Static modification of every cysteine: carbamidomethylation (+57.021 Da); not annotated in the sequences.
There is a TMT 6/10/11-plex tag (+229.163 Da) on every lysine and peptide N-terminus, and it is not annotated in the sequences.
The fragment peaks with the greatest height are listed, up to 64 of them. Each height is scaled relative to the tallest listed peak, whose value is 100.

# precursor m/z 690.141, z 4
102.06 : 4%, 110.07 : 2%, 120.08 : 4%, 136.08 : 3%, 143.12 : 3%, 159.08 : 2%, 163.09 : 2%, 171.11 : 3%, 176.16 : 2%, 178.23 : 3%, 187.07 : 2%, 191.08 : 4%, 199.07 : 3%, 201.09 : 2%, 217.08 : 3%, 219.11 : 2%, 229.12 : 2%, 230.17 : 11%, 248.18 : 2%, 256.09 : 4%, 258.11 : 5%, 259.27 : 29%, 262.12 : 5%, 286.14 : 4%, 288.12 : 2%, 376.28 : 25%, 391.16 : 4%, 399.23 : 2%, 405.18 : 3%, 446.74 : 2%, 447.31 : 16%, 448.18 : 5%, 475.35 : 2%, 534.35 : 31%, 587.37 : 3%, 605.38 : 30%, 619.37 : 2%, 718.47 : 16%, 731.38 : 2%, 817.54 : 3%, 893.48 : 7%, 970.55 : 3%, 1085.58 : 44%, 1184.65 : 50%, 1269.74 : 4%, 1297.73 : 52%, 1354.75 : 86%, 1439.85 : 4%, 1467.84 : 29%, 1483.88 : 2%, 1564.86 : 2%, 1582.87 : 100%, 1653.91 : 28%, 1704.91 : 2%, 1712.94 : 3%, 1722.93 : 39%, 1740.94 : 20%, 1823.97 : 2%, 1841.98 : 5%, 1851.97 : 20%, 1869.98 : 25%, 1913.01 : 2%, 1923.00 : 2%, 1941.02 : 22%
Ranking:
1. VRQEVEDVIGLDASEAVLASAK (99%)
Modifications: only the fixed ones
Formula: C114[13C]8H207N29[15N]2O40
Monoisotopic mass: 2756.5326 Da
Bonds covered: 16 of 21
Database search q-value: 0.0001
Marked peaks: y1 (376.28); y2 (447.31); y3 (534.35); y4 (605.38); y5 (718.47); y6 (817.54); b6 (970.55); b7 (1085.58); b8 (1184.65); b9 (1297.73); b10 (1354.75); b11 (1467.84); b12 (1582.87); b13 (1653.91); b14 (1740.94); b15 (1869.98); b16 (1941.02); y4-H2O (587.37); b12-H2O (1564.86); b14-H2O (1722.93); b15-H2O (1851.97); b16-H2O (1923.00); a9 (1269.74); a11 (1439.85); a14 (1712.94); a15 (1841.98); a16 (1913.01); int(IG-CO) (143.12); int(AS) (159.08); int(IG) (171.11); int(DA) (187.07); int(SE-H2O) (199.07); int(EA) (201.09); int(SE) (217.08); int(EV) (229.12); int(QE) (258.11); int(GLD) (286.14); int(ASE) (288.12); int(IGLD) (399.23); E immonium (102.06); whole tag (230.17)

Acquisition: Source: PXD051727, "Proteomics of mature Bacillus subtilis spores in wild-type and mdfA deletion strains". In terms of species, the sample is from Bacillus subtilis PY79. The sample was digested using trypsin. Spectra were acquired on Orbitrap Fusion.